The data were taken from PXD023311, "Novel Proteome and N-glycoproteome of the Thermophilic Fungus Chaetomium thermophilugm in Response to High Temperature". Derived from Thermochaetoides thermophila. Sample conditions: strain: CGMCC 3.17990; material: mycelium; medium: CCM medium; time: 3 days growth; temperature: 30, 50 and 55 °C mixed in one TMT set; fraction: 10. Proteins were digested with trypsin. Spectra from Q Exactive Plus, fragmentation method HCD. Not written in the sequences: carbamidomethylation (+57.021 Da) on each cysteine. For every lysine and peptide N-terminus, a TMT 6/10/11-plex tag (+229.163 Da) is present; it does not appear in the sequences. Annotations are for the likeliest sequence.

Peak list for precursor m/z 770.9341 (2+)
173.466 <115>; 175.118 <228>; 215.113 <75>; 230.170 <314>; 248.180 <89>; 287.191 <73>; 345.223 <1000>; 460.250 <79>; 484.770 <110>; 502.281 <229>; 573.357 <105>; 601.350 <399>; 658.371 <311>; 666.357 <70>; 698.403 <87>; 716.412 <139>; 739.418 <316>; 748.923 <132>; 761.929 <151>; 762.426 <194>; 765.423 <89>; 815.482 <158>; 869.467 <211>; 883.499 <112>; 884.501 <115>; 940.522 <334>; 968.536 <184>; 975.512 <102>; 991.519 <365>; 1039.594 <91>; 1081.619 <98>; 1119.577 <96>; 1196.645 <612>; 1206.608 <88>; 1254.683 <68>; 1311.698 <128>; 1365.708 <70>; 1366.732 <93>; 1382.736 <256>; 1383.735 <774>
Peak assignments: 175.12 is y(1) +R, 345.22 is y(3) +LG, 460.25 is y(4) +D, 883.50 is y(8), 940.52 is y(9) +G, 1039.59 is y(10) +V, 1254.68 is y(13) +GGT, 287.19 is b(1) +G, 502.28 is b(4) +GGT, 601.35 is b(5) +V, 658.37 is b(6) +G, 869.47 is b(8) +PN, 968.54 is b(9) +V, 1081.62 is b(10) +L, 1196.65 is b(11) +D, 215.11 is y(2)-NH3, 573.36 is a(5), 761.93 is prec-H2O²⁺, 762.43 is prec-NH3²⁺, 230.17 is tag ion, 884.50 is y(8)+i
First choice: GGGTVGPNVLDLGR [firm]
PTMs: only the fixed ones | Formula: C63[13C]4H114N19[15N]O21 | Theoretical neutral mass: 1539.8572 Da | Mass error: -2.3 ppm | Share of listed intensity explained: 60% | Protein match: MYND-type domain-containing protein (CTHT_0062990, G0SE98) | Location: 105-118 | Observed mass: 1539.854 Da